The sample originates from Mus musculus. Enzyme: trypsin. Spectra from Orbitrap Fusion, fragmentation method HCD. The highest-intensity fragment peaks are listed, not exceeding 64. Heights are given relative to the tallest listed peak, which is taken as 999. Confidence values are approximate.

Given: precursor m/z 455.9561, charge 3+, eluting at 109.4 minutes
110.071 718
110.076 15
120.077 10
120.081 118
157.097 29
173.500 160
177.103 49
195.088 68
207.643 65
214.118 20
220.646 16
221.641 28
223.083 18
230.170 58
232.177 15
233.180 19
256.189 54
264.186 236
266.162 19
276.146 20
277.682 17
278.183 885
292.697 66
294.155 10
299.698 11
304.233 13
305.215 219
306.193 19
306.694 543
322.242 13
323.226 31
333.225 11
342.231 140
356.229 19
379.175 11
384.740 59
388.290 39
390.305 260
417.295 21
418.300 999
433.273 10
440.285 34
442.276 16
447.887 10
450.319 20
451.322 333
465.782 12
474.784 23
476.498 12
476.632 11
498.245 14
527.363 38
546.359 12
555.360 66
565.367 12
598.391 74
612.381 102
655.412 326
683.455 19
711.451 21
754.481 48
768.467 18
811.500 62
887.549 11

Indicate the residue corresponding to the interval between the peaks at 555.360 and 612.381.
Subtraction gives 57.021, which matches the residue mass of glycine (G) (57.021).

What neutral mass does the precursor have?
Subtract 1.00728 from the m/z and multiply the result by 3: 1364.846 Da.

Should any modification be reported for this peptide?
Yes. What should be reported: a TMTpro tag on the N-terminus and a TMTpro tag on K7.

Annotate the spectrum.
* 110.07 = imm H
* 120.08 = imm F
* 157.10 = internal-GV
* 195.09 = internal-HG
* 214.12 = internal-GVG
* 278.18 = b2++
* 294.16 = internal-HGV
* 299.70 = y2++
* 305.22 = intact tag
* 306.69 = b3++
* 356.23 = b4++
* 384.74 = b5++
* 390.31 = a1
* 418.30 = b1
* 451.32 = y1
* 474.78 = y6++
* 527.36 = a2
* 555.36 = b2
* 598.39 = y2
* 612.38 = b3
* 655.41 = y3
* 683.46 = a4
* 711.45 = b4
* 754.48 = y4
* 768.47 = b5
* 811.50 = y5

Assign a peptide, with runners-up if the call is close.
1) [TMTpro]-IHGVGFK[TMTpro] 99%

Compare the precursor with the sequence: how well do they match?
Compared with the calculated m/z (455.9548), the error amounts to +2.9 ppm.

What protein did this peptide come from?
Large ribosomal subunit protein eL31 (Rpl31, P62900), residues 33 to 39.